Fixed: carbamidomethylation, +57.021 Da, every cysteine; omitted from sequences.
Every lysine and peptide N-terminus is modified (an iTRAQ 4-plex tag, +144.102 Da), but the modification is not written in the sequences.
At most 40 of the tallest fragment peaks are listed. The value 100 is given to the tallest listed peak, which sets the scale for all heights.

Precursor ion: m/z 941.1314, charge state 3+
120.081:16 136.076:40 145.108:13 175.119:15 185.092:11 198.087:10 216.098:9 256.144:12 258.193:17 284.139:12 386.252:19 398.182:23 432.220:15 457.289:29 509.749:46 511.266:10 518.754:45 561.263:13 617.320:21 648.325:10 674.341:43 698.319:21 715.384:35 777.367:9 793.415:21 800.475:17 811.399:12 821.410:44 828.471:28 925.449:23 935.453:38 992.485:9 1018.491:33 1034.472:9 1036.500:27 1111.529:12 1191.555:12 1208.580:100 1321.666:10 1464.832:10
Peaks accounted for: immonium F = 120.08, immonium Y = 136.08, cleaved tag = 145.11, y1 = 175.12, int(NT-H2O) = 198.09, int(NT) = 216.10, int(PW-CO) = 256.14, b1 = 258.19, int(PW) = 284.14, b2 = 386.25, int(PWN) = 398.18, y3 = 432.22, b3 = 457.29, int(IPWN) = 511.27, y4 = 561.26, b4 = 617.32, int(PWNLH) = 648.33, b5 = 674.34, y5 = 698.32, int(PWNLHE) = 777.37, a6 = 793.42, y6 = 811.40, b6 = 821.41, y7 = 925.45, b7 = 935.45, y16-NH3++ = 992.49, b8-H2O = 1018.49, b8 = 1036.50, y8 = 1111.53, y9-NH3 = 1191.56, y9 = 1208.58, y10 = 1321.67
Possible peptides:
  LQACGFNTVTTYIPWNLHEQER [99%]
Chemical formula: C123[13C]3H189N34[15N]O37S
Theoretical neutral mass: 2820.3775 Da
Mass error: -1.8 ppm
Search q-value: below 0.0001
Precursor neutral mass: 2820.372 Da
Residues whose order the peaks leave open: V9-Y12, Q20-E21

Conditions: Sample source (organism): Mus musculus. Experimental condition: material: sperm; itraq mix: Cmtm4 knockout and wild type. The peptides come from proteins digested with trypsin. MS used: Q Exactive.